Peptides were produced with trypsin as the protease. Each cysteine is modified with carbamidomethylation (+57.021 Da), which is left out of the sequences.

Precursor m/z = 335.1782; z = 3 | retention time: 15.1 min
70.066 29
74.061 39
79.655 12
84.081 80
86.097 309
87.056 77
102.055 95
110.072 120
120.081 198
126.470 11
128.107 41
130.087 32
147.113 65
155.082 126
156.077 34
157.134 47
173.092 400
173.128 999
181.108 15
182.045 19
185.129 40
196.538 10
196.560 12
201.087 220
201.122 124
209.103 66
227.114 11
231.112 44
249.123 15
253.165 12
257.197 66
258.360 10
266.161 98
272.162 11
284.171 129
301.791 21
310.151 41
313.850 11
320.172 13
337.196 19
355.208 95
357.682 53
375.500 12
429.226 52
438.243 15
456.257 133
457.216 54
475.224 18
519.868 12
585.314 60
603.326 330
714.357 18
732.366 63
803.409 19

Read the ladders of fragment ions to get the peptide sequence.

The 3+ precursor at m/z 335.1782 corresponds to a neutral mass of 1002.513 Da.

y series, read from the C-terminus, starting from water plus a proton (19.018):
y1 147.113: +128.095 = K
y2 284.171: +137.058 = H
y3 355.208: +71.037 = A
y4 456.257: +101.049 = T
y5 603.326: +147.069 = F
y6 732.366: +129.040 = E
y7 803.409: +71.043 = A
The gap from the last y ion to the whole peptide (MH+) is 200.11, which corresponds to a gap, perhaps L/I + S, or T + V

b series read N-terminus first; origin at a proton (1.007):
b2 201.122: +200.115 = a gap, perhaps L/I + S, or T + V
b3 272.162: +71.040 = A

Together the steps give <200.115>AEFTAHK, with each open stretch written as its mass.

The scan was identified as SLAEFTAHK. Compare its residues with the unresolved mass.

Gap 200.115 -> SL (200.116)
The peptide's calculated mass is 1002.513 Da.

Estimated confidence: high, 99%
What each peak is: 74.061: y1(2+), 84.081: immonium K-NH3, 86.097: immonium L/I, 102.055: immonium E, 110.072: immonium H, 120.081: immonium F, 130.087: y1-NH3, 147.113: y1, 155.082: int. TA-H2O, 157.134: int. LA-CO, 173.092: int. TA, 173.128: a2, 181.108: int. AH-CO, 185.129: int. LA, 201.087: int. AE, 201.122: b2, 209.103: int. AH, 231.112: int. FT-H2O, 249.123: int. FT, 266.161: y2-H2O, 272.162: b3, 284.171: y2, 310.151: int. TAH, 337.196: y3-H2O, 355.208: y3, 357.682: y6-H2O(2+), 438.243: y4-H2O, 456.257: y4, 457.216: int. FTAH, 585.314: y5-H2O, 603.326: y5, 714.357: y6-H2O, 732.366: y6, 803.409: y7